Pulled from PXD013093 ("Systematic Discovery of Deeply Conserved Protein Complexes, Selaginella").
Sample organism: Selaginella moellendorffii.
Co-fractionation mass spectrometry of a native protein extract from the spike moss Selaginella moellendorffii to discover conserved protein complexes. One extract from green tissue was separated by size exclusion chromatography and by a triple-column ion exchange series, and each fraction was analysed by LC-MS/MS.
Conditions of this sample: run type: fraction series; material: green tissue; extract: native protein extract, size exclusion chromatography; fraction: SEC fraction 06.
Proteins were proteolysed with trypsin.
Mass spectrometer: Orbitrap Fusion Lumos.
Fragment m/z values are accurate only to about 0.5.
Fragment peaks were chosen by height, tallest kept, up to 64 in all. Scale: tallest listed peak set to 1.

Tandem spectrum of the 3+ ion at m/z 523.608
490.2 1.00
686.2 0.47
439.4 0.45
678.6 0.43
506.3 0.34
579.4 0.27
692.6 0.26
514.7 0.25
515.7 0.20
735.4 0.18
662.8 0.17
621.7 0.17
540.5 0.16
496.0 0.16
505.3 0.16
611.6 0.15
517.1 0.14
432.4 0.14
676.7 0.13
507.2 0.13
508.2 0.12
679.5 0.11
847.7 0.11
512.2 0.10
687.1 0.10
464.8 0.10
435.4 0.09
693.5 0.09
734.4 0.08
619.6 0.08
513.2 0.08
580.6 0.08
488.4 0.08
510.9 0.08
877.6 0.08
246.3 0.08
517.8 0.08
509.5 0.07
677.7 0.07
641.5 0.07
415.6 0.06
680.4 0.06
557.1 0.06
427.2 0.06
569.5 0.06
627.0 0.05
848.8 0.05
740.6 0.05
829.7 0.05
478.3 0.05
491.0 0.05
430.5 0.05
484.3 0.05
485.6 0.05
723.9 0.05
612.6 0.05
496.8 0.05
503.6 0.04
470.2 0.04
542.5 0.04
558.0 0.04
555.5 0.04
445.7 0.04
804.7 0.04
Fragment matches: 246.3 (y(2)), 432.4 (y(4)), 439.4 (b(8)++), 464.8 (y(8)++), 490.2 (y(13)+++), 496.0 (b(9)++), 557.1 (y(10)++), 569.5 (b(10)++), 579.4 (y(5)), 580.6 (y(5) iso1), 621.7 (y(11)++), 641.5 (b(6)), 662.8 (b(12)++), 686.2 (y(12)++), 692.6 (y(6)), 693.5 (y(6) iso1), 734.4 (y(13)++), 740.6 (b(7)), 829.7 (y(7)), 877.6 (b(8))
Ranked matches: {"TPEEALVHIFGEAR": "very strong"}
Formula: C70H109N19O22; Theoretical neutral mass: 1567.7995 Da; Intensity explained: 47%; Backbone bonds with an ion: 10 of 13; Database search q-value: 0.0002; Neutral mass: 1567.802 Da